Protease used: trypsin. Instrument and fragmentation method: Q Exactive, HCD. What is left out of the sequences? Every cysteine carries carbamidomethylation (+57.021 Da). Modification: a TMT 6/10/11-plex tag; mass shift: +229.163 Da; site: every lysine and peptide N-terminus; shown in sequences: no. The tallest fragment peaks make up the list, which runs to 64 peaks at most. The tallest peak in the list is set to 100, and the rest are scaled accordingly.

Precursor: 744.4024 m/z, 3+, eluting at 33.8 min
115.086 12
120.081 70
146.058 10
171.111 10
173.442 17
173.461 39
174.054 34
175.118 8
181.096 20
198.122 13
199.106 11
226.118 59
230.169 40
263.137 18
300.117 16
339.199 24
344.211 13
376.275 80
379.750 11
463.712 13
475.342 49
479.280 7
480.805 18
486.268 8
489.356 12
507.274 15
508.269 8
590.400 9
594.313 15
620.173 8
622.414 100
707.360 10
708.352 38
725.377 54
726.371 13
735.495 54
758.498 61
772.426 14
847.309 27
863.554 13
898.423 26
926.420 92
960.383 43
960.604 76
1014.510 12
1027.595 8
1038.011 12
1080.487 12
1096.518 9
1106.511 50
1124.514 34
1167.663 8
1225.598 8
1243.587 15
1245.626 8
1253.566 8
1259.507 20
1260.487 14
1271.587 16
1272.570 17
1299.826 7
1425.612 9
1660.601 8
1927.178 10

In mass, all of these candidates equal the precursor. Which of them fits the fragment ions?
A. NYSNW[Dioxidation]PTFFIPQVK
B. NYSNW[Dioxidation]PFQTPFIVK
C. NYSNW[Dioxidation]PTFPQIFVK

C. b and y ion matches: 11 for A, 8 for B and 14 for C.

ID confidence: fairly confident, 90%
Peak annotations:
120.081: immonium F
171.111: internal PT-CO
181.096: internal PT-H2O
198.122: internal PQ-CO
199.106: internal PT
226.118: internal PQ
230.169: cleaved tag
339.199: internal PQI
344.211: b1+
376.275: y1+
475.342: y2+
479.280: a2+
480.805: y6++
486.268: internal FPQI
507.274: b2+
594.313: b3+
622.414: y3+
708.352: b4+
735.495: y4+
863.554: y5+
898.423: a5+
926.420: b5+
960.604: y6+
1096.518: a7+
1106.511: b7-H2O+
1124.514: b7+
1243.587: a8+
1253.566: b8-H2O+
1271.587: b8+